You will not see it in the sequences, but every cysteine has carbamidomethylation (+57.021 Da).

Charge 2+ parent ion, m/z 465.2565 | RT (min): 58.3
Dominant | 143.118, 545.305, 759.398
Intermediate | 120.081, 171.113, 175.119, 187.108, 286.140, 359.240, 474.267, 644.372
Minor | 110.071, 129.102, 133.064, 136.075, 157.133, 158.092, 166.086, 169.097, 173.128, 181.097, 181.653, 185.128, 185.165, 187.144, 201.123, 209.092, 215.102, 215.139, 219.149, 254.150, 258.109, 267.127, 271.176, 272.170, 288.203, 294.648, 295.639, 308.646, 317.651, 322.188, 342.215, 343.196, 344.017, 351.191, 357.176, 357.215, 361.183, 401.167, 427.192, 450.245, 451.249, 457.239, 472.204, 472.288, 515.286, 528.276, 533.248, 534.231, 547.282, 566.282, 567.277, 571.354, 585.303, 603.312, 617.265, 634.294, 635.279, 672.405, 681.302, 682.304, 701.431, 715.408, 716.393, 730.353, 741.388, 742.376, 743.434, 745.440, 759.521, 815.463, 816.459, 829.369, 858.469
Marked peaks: a2 = 143.12; internal AI-CO = 157.13; y1-NH3 = 158.09; b2 = 171.11; y1 = 175.12; internal AI = 185.13; internal VD-CO = 187.11; internal VD = 215.10; internal ADA = 258.11; y2-NH3 = 271.18; b3 = 286.14; y2 = 288.20; y3-NH3 = 342.22; internal VADA = 357.18; y3 = 359.24; internal DVAD = 401.17; y4-NH3 = 457.24; y4 = 474.27; y5-NH3 = 528.28; y5 = 545.31; y6 = 644.37; y7-H2O = 741.39; y7-NH3 = 742.38; y7 = 759.40; y8 = 858.47
First choice: AVDVADAIR, probability 99%
Modifications: none
Elemental formula: C39H68N12O14
Calculated mass: 928.4978 Da
Precursor error: +0.7 ppm
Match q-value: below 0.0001
Organism: Mycobacterium tuberculosis
Measured neutral mass: 928.498 Da
Order not fixed by the main ion series: none

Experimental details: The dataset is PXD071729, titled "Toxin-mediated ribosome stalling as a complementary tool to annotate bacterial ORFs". Source species: Mycobacterium tuberculosis H37Rv. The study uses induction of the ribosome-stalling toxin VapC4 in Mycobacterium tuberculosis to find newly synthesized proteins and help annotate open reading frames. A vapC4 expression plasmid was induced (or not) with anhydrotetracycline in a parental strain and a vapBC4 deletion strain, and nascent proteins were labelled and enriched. Protease for the digest: trypsin. Which instrument? Orbitrap Eclipse.